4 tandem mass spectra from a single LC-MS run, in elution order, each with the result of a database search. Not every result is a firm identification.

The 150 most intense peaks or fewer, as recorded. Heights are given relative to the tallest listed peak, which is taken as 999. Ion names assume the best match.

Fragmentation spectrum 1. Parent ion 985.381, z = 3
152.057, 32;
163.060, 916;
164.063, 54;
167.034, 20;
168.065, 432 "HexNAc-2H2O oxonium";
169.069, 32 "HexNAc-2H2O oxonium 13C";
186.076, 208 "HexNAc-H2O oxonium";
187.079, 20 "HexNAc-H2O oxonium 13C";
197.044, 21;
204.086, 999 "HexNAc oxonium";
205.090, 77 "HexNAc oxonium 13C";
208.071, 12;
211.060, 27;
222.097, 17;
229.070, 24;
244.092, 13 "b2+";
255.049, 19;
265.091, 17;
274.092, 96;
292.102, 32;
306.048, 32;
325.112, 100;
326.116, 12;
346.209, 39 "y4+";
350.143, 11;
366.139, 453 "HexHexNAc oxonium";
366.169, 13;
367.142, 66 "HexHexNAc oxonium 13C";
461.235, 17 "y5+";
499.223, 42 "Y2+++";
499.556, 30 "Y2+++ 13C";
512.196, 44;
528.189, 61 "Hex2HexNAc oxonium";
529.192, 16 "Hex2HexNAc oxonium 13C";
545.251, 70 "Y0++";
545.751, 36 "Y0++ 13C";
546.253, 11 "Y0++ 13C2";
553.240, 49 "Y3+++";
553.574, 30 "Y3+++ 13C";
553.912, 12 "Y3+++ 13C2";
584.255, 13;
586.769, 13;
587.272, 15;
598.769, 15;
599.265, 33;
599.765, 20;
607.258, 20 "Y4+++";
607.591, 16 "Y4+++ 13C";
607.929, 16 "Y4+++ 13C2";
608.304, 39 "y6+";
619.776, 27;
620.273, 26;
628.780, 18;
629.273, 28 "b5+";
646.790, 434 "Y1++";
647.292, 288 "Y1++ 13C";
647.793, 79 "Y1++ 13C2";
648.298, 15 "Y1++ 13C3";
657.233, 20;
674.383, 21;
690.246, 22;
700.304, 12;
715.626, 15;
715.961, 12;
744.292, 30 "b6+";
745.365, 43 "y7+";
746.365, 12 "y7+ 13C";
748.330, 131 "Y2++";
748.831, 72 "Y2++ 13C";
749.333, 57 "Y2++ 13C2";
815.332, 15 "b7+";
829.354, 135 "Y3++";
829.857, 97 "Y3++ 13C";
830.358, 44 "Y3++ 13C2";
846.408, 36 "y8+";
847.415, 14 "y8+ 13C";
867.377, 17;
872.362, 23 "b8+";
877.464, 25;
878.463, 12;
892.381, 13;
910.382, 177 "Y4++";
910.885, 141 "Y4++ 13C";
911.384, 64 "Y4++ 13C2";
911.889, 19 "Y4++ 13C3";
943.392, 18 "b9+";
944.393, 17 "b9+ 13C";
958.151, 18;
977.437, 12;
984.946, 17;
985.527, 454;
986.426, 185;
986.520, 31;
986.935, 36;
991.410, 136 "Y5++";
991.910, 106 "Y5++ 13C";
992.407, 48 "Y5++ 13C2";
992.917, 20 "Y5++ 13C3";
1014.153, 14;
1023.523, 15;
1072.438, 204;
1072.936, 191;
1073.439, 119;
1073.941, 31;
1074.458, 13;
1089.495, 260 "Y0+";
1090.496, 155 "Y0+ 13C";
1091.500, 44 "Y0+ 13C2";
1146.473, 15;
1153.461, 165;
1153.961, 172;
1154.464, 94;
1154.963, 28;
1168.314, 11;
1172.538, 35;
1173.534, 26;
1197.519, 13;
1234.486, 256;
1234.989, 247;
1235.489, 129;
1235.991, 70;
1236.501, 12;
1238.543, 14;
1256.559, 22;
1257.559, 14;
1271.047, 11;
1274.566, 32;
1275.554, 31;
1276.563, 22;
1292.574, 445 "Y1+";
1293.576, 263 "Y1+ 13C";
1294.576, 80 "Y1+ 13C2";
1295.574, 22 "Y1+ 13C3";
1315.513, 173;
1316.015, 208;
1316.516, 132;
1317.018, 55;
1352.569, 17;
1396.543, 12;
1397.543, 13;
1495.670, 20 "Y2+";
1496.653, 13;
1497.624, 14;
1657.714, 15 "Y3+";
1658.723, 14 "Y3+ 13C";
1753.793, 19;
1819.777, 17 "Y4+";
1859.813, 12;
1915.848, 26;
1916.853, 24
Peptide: NETHFDAGAK plus an N-glycan near 1865 Da; its composition is open
Probability correct: 0.90

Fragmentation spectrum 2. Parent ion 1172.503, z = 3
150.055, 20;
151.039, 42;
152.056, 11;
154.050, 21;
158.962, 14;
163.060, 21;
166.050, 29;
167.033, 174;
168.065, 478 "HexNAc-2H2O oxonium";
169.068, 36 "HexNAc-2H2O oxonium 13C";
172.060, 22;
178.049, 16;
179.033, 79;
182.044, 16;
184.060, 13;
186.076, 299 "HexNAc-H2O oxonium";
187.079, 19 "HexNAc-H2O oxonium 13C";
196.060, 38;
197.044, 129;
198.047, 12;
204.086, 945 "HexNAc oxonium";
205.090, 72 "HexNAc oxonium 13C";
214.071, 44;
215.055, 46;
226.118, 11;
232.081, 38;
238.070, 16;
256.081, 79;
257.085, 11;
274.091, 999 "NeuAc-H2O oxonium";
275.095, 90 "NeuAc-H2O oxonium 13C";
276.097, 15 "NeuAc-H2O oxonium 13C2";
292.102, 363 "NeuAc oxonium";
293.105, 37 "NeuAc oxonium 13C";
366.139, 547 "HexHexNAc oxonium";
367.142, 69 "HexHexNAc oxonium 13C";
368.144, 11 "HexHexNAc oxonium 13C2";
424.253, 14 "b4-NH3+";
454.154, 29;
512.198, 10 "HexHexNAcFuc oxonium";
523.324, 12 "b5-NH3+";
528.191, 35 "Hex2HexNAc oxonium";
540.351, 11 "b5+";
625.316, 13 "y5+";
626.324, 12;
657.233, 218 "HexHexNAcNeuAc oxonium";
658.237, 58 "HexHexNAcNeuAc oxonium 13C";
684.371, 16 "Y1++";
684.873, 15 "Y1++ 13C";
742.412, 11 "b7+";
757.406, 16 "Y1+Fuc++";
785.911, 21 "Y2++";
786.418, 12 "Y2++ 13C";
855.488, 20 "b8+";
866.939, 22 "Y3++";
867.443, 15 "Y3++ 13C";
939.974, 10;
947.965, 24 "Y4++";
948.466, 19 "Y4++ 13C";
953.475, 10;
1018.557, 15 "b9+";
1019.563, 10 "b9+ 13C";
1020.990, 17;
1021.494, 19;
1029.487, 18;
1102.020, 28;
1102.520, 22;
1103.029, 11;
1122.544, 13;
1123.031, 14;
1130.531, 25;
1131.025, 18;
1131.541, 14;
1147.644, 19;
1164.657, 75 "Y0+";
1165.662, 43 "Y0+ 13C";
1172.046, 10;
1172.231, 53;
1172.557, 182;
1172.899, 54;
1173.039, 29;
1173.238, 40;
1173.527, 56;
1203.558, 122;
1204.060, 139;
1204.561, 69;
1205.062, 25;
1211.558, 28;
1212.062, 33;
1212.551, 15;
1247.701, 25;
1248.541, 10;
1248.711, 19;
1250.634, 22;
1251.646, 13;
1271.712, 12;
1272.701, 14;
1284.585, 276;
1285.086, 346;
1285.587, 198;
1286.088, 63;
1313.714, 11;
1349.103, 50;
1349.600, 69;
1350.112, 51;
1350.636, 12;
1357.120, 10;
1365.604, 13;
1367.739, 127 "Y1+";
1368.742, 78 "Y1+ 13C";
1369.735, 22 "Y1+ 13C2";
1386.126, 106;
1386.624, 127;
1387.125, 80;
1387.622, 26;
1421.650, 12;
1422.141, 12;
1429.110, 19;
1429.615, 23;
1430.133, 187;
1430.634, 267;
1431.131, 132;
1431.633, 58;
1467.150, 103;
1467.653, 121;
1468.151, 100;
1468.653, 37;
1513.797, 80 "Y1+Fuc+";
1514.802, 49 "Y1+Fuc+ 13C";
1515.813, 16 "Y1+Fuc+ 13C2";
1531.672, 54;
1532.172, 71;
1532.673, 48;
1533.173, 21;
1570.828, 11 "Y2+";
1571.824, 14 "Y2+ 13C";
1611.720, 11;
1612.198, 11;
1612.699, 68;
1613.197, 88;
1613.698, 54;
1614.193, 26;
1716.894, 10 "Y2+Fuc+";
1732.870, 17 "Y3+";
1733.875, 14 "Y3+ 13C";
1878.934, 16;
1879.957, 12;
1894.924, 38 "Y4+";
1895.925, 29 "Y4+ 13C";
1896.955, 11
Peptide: KVVN[Glycan:HexNAc4Hex5Fuc1NeuAc2]VSDLYK
Probability correct: 0.90

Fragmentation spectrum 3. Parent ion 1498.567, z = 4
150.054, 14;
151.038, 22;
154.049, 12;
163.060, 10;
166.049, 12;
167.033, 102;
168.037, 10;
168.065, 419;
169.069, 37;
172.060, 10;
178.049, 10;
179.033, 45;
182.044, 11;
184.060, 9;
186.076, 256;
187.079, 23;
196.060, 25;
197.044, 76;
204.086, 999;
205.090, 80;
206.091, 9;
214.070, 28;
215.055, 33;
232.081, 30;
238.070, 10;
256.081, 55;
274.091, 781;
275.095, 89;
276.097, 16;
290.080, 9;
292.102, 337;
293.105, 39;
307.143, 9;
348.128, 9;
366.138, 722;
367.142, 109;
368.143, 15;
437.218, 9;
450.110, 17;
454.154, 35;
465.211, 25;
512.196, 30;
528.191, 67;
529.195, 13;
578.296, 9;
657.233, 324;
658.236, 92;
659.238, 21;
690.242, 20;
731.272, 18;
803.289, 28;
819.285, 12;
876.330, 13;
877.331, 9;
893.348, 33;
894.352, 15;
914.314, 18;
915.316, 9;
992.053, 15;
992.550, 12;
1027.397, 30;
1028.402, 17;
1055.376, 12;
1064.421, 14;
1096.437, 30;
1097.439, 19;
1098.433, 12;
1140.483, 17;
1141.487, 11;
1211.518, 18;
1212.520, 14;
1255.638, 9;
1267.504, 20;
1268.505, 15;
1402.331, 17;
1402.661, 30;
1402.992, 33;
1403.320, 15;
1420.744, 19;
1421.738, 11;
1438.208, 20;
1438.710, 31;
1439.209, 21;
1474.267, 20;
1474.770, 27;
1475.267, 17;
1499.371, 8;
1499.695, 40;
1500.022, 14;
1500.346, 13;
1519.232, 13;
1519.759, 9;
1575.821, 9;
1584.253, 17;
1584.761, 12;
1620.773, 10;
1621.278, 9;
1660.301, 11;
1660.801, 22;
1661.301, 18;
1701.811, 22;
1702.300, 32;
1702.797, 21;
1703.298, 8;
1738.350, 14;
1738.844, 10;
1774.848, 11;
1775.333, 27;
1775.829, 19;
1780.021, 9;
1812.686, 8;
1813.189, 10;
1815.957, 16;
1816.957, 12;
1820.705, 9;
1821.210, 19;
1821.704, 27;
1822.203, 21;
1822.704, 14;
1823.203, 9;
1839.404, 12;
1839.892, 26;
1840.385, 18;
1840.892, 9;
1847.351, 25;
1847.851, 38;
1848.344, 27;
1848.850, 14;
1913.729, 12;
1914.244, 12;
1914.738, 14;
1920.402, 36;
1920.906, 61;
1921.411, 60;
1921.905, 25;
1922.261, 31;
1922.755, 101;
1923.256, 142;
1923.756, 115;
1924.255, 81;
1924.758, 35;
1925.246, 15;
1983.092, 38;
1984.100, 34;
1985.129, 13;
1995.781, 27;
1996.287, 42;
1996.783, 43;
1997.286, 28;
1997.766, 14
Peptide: unidentified

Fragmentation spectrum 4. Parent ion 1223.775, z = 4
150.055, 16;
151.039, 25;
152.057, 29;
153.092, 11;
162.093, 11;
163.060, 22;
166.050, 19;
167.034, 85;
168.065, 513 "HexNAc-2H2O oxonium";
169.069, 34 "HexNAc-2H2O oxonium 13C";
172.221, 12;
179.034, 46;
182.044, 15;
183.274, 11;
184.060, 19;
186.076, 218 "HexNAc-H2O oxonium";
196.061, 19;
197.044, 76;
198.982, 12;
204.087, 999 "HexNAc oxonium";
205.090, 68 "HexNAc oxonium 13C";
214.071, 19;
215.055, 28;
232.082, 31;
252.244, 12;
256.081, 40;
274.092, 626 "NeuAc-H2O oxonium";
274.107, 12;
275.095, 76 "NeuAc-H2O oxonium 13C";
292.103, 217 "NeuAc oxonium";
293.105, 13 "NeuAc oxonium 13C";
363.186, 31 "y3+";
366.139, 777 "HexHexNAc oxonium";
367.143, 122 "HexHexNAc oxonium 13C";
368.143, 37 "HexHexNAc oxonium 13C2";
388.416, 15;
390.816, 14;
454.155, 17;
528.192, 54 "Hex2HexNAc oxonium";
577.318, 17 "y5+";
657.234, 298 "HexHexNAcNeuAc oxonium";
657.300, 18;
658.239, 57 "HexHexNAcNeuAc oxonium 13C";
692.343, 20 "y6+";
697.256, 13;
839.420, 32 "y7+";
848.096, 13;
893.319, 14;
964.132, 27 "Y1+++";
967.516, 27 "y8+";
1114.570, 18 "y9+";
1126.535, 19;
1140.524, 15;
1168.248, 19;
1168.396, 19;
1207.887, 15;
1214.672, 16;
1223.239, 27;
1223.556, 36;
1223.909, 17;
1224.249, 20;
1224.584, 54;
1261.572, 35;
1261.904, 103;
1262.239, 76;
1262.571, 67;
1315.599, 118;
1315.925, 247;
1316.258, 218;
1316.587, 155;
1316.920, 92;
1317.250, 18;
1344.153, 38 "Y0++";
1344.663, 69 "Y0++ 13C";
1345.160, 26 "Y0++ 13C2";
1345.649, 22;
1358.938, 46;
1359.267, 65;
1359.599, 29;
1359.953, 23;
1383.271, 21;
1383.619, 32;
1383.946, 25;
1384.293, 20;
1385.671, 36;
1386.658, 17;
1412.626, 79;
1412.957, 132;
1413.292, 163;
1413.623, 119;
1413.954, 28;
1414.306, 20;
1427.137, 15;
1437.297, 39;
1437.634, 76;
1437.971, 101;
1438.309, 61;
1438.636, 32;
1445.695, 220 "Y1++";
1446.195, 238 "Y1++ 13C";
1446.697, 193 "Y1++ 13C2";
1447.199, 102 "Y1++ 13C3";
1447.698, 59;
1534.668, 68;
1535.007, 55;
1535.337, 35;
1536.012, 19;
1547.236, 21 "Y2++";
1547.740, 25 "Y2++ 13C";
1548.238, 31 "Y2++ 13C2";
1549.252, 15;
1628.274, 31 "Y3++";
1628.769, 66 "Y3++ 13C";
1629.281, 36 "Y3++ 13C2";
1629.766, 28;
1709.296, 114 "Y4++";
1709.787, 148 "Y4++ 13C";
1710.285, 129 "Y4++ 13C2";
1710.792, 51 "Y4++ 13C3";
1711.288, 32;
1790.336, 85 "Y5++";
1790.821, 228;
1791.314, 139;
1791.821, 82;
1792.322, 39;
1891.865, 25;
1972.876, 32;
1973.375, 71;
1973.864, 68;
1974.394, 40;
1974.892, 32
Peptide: LGAC[Carbamidomethyl]N[Glycan:HexNAc4Hex5NeuAc2]DTLQQLMEVFKFDTISEK
Probability correct: 0.90

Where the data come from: Cleaved with trypsin. Precursors were fragmented using HCD.